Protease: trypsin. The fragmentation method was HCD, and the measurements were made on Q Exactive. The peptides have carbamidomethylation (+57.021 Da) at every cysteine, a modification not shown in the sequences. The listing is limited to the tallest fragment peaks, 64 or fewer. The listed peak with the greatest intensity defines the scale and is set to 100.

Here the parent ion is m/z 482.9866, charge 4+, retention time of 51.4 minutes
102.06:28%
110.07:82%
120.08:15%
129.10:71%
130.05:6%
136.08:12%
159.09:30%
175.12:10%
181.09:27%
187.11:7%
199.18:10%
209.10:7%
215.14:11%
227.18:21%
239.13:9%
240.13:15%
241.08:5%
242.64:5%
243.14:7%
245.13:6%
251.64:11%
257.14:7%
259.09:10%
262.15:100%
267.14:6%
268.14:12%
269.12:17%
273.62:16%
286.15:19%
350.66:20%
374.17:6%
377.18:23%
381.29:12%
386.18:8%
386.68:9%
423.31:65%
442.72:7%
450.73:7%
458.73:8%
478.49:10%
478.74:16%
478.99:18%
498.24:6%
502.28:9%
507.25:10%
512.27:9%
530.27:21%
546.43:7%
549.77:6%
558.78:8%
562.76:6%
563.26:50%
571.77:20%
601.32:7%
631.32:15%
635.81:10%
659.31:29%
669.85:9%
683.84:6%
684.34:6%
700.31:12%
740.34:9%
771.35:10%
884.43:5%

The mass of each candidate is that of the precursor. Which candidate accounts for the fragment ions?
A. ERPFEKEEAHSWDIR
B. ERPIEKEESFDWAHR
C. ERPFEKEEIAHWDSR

Answer: C (ERPFEKEEIAHWDSR).

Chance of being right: 99%
Fragment matches: a1 102.06 | immonium H 110.07 | immonium F 120.08 | immonium W 159.09 | y1 175.12 | int. AH 209.10 | int. EI-28 215.14 | int. EE-18 241.08 | int. EI 243.14 | y2-17 245.13 | int. EE 259.09 | y2 262.15 | b2-18 268.14 | b2-17 269.12 | y4-17^2+ 273.62 | b2 286.15 | y5^2+ 350.66 | int. PFE 374.17 | y3 377.18 | y6^2+ 386.18 | y7^2+ 442.72 | y14^4+ 450.73 | b7^2+ 458.73 | parent-18^4+ 478.49 | parent-17^4+ 478.74 | parent-17^4+ isotope 478.99 | y8-18^2+ 498.24 | a4 502.28 | y8^2+ 507.25 | b4-18 512.27 | b4 530.27 | y9-18^2+ 562.76 | y4 563.26 | y9^2+ 571.77 | a5 631.32 | y10^2+ 635.81 | b5 659.31 | b11^2+ 683.84 | b11^2+ isotope 684.34 | y5 700.31 | y6 771.35 | y7 884.43